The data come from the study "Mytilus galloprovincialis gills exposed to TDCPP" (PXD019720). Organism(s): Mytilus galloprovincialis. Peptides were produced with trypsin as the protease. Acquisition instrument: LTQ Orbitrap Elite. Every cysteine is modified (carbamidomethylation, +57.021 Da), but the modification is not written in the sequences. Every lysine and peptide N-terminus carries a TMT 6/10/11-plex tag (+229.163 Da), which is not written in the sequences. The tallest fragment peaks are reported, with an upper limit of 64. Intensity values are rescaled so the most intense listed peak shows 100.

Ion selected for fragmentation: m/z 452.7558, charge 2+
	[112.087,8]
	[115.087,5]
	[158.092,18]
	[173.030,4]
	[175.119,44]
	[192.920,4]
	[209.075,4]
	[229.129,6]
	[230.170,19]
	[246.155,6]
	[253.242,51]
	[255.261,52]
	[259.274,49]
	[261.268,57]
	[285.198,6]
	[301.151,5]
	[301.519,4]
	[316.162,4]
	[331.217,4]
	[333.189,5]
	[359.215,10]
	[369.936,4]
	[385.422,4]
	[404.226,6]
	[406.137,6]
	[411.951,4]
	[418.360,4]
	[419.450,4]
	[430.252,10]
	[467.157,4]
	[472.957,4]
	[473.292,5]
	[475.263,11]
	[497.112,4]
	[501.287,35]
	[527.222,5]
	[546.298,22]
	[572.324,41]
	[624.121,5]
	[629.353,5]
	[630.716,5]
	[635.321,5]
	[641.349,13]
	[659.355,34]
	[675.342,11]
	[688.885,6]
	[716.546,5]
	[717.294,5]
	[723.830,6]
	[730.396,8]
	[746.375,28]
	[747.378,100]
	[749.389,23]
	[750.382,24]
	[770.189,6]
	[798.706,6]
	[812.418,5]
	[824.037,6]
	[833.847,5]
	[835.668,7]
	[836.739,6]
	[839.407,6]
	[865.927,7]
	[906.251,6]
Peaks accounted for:
175.12  y1
246.16  y2
333.19  y3
404.23  y4
475.26  y5
546.30  y6
359.22  b1
430.25  b2
501.29  b3
572.32  b4
659.36  b5
730.40  b6
158.09  y1-NH3
229.13  y2-NH3
316.16  y3-NH3
641.35  b5-H2O
331.22  a1
473.29  a3
301.15  int. AAAS
112.09  immonium R-NH3
230.17  tag ion
Top hit: EAAASAR - very high, 99%
Molecular formula: C34[13C]4H66N11[15N]O13
Calculated mass: 903.4977 Da
Error: -0.7 ppm
Bonds covered: 6 of 6
Measured neutral mass: 903.497 Da
Residues the ladder does not order: none